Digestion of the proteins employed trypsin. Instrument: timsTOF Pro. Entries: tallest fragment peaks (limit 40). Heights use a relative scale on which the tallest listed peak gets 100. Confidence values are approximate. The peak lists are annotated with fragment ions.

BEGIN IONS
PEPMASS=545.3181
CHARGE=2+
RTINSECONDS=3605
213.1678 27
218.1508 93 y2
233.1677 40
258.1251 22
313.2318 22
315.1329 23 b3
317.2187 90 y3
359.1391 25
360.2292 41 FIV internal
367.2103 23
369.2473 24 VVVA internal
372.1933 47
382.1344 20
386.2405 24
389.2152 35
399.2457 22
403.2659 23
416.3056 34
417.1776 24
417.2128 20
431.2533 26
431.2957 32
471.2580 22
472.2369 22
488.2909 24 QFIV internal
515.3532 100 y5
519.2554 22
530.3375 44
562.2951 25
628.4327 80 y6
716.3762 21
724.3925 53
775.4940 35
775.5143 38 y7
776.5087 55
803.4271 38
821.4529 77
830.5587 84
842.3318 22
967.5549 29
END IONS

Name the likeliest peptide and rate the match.
DAQFIVVVAK (prob. 99%)